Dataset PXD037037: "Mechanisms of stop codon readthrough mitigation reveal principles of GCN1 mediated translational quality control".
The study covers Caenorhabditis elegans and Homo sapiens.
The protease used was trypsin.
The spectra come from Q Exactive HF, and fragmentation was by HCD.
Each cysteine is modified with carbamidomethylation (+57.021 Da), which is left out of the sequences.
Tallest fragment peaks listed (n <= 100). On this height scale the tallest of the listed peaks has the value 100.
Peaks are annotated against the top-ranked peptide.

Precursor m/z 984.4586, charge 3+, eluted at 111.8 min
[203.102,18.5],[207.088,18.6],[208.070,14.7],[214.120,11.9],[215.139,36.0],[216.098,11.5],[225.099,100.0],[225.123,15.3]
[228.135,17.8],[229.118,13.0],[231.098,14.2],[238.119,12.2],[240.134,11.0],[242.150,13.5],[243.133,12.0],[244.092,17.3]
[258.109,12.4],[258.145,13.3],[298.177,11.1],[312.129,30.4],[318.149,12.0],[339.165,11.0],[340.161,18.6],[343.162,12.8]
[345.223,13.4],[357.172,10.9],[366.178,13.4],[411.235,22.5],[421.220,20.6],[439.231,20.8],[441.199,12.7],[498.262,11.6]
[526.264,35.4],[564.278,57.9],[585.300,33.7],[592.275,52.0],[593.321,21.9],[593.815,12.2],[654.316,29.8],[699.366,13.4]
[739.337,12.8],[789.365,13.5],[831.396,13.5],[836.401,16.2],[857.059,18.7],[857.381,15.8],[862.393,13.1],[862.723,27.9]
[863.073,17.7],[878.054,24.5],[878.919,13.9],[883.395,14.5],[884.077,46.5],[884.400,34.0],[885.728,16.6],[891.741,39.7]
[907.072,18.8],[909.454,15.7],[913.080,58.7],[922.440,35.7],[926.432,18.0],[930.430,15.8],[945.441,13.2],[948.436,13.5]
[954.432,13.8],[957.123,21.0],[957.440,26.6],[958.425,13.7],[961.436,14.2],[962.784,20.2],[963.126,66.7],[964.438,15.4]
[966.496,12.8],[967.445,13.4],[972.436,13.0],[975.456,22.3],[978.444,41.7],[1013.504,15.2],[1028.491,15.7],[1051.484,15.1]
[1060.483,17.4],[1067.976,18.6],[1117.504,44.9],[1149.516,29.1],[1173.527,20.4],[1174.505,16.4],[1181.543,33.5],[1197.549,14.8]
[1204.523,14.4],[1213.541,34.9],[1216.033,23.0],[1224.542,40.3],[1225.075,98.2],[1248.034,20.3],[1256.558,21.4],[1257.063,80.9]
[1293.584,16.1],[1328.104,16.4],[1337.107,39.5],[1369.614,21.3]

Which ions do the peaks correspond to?
215.139  b2
312.129  internal SHS
345.223  y3
411.235  a4
421.220  b4-H2O
439.231  b4
498.262  a5
526.264  b5
585.300  y9++
654.316  b6
699.366  y11++
878.919  y14++
922.440  y15++
945.441  b8
978.444  p-H2O+++
1013.504  y8
1067.976  y17++
1149.516  y18++
1204.523  y19-H2O++
1213.541  y19++
1257.063  y20++

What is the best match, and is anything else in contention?
TISHSQYQM[+31.9898]STEEIDRQYETFGLR, 0.90

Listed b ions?
b2, b4, b5, b6 and b8.